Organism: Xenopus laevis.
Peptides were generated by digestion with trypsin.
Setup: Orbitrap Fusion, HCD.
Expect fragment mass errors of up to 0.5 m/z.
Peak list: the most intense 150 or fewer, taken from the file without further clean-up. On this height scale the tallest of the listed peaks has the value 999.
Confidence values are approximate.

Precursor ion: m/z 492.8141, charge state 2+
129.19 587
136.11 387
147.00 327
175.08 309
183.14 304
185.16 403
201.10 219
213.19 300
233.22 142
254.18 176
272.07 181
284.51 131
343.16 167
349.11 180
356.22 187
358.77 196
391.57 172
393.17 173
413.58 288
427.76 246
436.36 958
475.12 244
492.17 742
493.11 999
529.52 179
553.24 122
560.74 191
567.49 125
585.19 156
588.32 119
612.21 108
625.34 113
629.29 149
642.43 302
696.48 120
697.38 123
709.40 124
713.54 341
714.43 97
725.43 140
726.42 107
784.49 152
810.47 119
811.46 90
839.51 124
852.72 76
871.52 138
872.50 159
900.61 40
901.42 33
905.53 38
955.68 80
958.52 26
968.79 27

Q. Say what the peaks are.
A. 436.36: y8²⁺ | 129.19: y1-H2O | 713.54: y6 | 147.00: y1 | 183.14: b2-H2O | 642.43: y5 | 201.10: b2 | 356.22: y3-NH3 | 272.07: b3 | 254.18: b3-H2O | 343.16: b4 | 784.49: y7 | 725.43: b7 | 871.52: y8 | 697.38: a7 | 696.48: y6-NH3 | 810.47: a8 | 612.21: b6 | 714.43: y6 iso1

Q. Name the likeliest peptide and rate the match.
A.
1. (+42.01)-ASAALRILK (near certain)

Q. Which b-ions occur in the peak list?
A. b2, b3, b4, b6 and b7.

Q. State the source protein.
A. MICOS complex subunit MIC13 (LOC108713429, A0A1L8HXM2), residues 2 to 10.